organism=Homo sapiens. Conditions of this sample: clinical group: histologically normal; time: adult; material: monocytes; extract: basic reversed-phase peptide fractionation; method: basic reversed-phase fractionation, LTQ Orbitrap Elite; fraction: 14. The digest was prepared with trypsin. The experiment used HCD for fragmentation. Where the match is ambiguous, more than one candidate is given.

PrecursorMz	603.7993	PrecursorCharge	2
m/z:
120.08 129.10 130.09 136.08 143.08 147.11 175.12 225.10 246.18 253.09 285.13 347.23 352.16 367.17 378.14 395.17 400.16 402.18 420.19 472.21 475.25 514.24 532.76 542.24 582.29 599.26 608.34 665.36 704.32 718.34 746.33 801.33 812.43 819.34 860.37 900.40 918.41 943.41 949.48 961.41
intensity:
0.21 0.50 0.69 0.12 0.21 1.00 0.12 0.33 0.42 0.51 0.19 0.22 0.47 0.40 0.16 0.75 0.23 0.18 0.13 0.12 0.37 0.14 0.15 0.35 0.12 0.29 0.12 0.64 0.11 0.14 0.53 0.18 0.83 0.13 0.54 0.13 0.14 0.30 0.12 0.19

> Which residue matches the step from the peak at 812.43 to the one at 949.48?
The interval measures 137.05 and matches histidine (H), residue mass 137.06.

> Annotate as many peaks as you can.
y1 +K at 147.11, y2 +V at 246.18, y3 +T at 347.23, y5 +FN at 608.34, y6 +G at 665.36, y7 +F at 812.43, y8 +H at 949.48, y8^2 at 475.25, y9^2 +D at 532.76, b1 +[+43.0058]-V at 143.08, b3 +DH at 395.17, b4 +F at 542.24, b5 +G at 599.26, b6 +F at 746.33, b7 +N at 860.37, b8 +T at 961.41, y1-H2O at 129.10, y1-NH3 at 130.09, b8-H2O at 943.41, b8-H2O^2 at 472.21, a3 at 367.17, a4 at 514.24, int(DH-CO) at 225.10, int(DH) at 253.09, int(HF) at 285.13, int(DHF) at 400.16, int(GFNT) at 420.19, F immonium at 120.08

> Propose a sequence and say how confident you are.
[+43.0058]-VDHFGFNTVK, near certain

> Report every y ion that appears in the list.
y1, y2, y3, y5, y6, y7, y8 and y9.

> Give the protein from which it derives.
Lysosomal Pro-X carboxypeptidase (PRCP, P42785), residues 57 to 66.

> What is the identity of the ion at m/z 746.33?
Peak m/z 746.33 -> b6: the first 6 residues (VDHFGF), charge 1+.